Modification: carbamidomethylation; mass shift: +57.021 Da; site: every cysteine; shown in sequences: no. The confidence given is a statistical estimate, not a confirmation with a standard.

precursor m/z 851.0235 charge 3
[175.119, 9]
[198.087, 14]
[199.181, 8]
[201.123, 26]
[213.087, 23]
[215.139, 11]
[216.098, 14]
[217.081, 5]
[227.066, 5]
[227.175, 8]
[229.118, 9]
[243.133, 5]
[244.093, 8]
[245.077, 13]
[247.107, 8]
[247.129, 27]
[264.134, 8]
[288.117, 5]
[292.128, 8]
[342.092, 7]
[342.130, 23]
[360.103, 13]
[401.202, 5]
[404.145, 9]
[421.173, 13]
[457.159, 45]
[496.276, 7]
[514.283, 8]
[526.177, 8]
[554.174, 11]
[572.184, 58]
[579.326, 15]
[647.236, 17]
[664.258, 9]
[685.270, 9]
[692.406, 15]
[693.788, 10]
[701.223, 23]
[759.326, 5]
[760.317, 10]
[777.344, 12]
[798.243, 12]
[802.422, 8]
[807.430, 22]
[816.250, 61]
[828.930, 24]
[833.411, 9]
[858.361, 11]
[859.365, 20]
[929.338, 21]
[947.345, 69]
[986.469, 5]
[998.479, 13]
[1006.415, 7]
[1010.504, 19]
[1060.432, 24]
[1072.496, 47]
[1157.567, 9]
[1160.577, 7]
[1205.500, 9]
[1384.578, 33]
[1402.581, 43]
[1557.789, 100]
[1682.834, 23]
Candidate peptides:
* QYEQDLNDAQNTALPDEDDEDL, good
PTMs: none; Chemical formula: C104H155N27O48; Precursor mass error: -1.2 ppm; Cleavages seen: 9 of 21; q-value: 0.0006; Source protein: GTP-binding nuclear protein (NEMVEDRAFT_v1g170199, A7SG05); Protein positions: 196-217; Neutral mass: 2550.049 Da; Stretches of unproven order: Q1-Y2, Q4-D5, N7-D8, A9-Q10, N11-A13, P15-E20, D21-L22
Peak labels: [(247.13, "y2"), (947.35, "y8"), (1060.43, "y9"), (292.13, "b2"), (421.17, "b3"), (664.26, "b5"), (777.34, "b6"), (1006.42, "b8"), (1205.50, "b10"), (229.12, "y2-H2O"), (929.34, "y8-H2O"), (404.15, "b3-NH3"), (647.24, "b5-NH3"), (759.33, "b6-H2O"), (760.32, "b6-NH3"), (1402.58, "b12-H2O"), (264.13, "a2"), (342.09, "internal DED-H2O"), (342.13, "internal PDE"), (360.10, "internal DED"), (457.16, "internal PDED"), (572.18, "internal PDEDD"), (701.22, "internal PDEDDE")]

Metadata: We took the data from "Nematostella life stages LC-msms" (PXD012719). Organism of origin: Nematostella vectensis. Peptides were generated by digestion with trypsin. Instrument = Q Exactive. Fragment peaks have been charge-reduced to 1+ wherever their charge could be determined.